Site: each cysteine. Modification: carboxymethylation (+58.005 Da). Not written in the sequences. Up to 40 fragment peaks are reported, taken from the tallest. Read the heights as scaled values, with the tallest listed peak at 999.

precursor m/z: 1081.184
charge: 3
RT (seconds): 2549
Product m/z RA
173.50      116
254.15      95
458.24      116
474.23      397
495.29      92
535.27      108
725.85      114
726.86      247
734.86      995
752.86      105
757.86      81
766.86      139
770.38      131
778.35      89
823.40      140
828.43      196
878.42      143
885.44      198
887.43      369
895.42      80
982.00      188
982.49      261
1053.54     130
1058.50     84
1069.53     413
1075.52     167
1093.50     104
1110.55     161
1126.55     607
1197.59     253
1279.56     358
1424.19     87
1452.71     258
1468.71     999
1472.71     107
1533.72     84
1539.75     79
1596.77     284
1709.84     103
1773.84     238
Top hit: GPSGPP(+15.99)GP(+15.99)DGNKGEPGVLGAP(+15.99)GTAGPSGPSGLP(+15.99)GER
Posterior probability: 10%
Not ruled out: GPSGP(+15.99)P(+15.99)GPDGNKGEPGVLGAP(+15.99)GTAGPSGPSGLP(+15.99)GER 10%; GP(+15.99)SGPP(+15.99)GPDGNKGEPGVLGAP(+15.99)GTAGPSGPSGLP(+15.99)GER 10%; other 70%
The doubt is over which residue is modified.
Observed mass: 3240.530 Da
Fragment ions (first sequence): int PGV 254.15; y4 474.23; int PGVLGA 495.29; y11²⁺ 535.27; y16-H2O²⁺ 725.85; y16²⁺ 734.86; b17-H2O²⁺ 757.86; b17²⁺ 766.86; y17²⁺ 770.38; b18²⁺ 823.40; y8 828.43; b20-H2O²⁺ 878.42; y9 885.44; b20²⁺ 887.43; y22²⁺ 982.00; y22²⁺+i 982.49; b24²⁺ 1058.50; y11 1069.53; precursor-NH3³⁺ 1075.52; b12 1093.50; y12 1126.55; y13 1197.59; b14 1279.56; y16 1468.71; y17 1539.75; y18 1596.77; y19 1709.84; b20 1773.84

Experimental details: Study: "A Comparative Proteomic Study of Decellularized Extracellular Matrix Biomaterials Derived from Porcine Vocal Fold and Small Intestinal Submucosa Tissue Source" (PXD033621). Source species: Sus scrofa. The sample: material: vocal fold; treatment: decellularized. Cleaved with trypsin. What were the spectra measured on? Orbitrap Fusion.